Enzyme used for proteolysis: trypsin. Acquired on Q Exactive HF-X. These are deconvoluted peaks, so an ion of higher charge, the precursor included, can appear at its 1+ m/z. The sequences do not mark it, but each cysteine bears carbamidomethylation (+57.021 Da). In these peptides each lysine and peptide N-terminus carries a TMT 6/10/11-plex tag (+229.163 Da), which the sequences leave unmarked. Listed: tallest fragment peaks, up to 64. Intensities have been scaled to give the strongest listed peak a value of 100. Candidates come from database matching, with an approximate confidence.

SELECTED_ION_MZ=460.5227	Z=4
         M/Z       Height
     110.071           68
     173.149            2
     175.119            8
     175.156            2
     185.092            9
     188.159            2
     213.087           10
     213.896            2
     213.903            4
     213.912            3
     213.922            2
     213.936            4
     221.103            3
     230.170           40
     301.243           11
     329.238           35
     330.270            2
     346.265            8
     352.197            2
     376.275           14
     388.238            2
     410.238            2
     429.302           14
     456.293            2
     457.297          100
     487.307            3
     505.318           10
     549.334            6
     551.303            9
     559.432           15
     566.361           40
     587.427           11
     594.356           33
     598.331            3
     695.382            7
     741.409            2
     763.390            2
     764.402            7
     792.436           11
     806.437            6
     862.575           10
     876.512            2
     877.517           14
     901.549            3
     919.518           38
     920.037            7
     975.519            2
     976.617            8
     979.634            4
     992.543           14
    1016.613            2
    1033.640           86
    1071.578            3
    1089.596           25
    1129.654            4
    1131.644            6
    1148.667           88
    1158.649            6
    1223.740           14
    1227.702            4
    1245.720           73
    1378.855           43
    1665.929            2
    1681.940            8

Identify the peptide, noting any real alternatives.
VQHPN(deam)GNKEK - 99%

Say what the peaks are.
110.071 is immonium H, 185.092 is PN(deam)-CO internal, 213.087 is PN(deam) internal, 230.170 is intact tag, 301.243 is a1, 329.238 is b1, 376.275 is y1, 429.302 is a2, 457.297 is b2, 487.307 is y2-H2O, 505.318 is y2, 566.361 is a3, 594.356 is b3, 741.409 is PN(deam)GNK internal, 806.437 is b5, 862.575 is y3, 920.037 is prec 2+, 976.617 is y4, 1016.613 is y5-NH3, 1033.640 is y5, 1131.644 is y6-NH3, 1148.667 is y6, 1227.702 is y7-H2O, 1245.720 is y7

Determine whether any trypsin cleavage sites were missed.
1 altogether: after K8.